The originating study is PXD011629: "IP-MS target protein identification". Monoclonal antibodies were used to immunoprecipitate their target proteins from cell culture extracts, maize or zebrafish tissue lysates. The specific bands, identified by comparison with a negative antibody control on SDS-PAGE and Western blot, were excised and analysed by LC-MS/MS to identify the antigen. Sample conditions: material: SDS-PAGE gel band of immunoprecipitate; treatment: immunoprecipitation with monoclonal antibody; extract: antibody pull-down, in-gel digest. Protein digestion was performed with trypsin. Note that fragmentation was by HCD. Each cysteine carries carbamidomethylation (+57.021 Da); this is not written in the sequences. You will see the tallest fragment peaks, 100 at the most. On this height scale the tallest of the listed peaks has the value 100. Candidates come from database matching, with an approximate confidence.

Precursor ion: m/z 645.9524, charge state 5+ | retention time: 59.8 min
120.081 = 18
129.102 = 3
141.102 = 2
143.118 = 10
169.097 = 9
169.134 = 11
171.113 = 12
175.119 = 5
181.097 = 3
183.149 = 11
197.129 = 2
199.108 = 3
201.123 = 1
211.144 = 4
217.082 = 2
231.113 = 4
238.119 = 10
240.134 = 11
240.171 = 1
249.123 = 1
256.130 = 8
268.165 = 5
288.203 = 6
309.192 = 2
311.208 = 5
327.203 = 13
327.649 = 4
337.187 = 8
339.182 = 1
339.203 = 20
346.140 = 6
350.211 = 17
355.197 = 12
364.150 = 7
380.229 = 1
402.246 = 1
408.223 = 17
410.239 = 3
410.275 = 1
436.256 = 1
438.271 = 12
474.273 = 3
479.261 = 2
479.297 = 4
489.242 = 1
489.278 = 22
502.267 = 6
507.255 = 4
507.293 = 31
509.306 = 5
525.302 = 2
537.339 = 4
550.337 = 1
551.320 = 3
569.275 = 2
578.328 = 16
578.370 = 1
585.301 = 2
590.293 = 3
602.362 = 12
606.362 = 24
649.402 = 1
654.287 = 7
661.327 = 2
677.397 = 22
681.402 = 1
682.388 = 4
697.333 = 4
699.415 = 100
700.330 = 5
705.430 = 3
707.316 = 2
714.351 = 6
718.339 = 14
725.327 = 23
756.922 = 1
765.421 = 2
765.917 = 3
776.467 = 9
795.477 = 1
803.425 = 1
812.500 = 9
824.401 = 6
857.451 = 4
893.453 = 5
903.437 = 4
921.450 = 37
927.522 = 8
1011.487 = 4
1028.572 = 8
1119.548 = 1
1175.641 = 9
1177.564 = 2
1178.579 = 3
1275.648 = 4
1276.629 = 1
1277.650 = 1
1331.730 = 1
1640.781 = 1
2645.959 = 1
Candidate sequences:
#1 VAPAPAAVVPPTGPGM(ox)APVPTGVFTDIPISNIR (99%)
Chemical formula: C147H237N37O42S
Calculated monoisotopic mass: 3224.7268 Da
Error: -0.4 ppm
Bond coverage: 20 of 32
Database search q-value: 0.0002
Fragment annotation: y1 = 175.119 | y2 = 288.203 | y3 = 402.246 | y4 = 489.278 | y5 = 602.362 | y6 = 699.415 | y6²⁺ = 350.211 | y7 = 812.500 | y8 = 927.522 | y9 = 1028.572 | y10 = 1175.641 | y12 = 1331.730 | y14²⁺ = 765.421 | b2 = 171.113 | b3 = 268.165 | b4 = 339.203 | b5 = 436.256 | b6 = 507.293 | b7 = 578.328 | b8 = 677.397 | b9 = 776.467 | y6-H2O = 681.402 | y6-NH3 = 682.388 | y7-NH3 = 795.477 | a2 = 143.118 | a3 = 240.171 | a4 = 311.208 | a6 = 479.297 | a7 = 550.337 | a8 = 649.402 | AP-CO internal = 141.102 | AP internal = 169.097 | VP-CO internal = 169.134 | PT-H2O internal = 181.097 | IP-CO internal = 183.149 | VP internal = 197.129 | PT internal = 199.108 | IS internal = 201.123 | IP internal = 211.144 | TD internal = 217.082 | FT-H2O internal = 231.113 | PTG-H2O internal = 238.119 | APA internal = 240.134 | FT internal = 249.123 | PTG internal = 256.130 | APAP internal = 337.187 | FTD-H2O internal = 346.140 | VPTG internal = 355.197 | FTD internal = 364.150 | PAPAA internal = 408.223 | PAAVV internal = 438.271 | PTGVF internal = 502.267 | PPTGPG internal = 507.255 | PISNI internal = 525.302 | PVPTGV internal = 551.320 | PGM(ox)APV internal = 569.275 | imm F = 120.081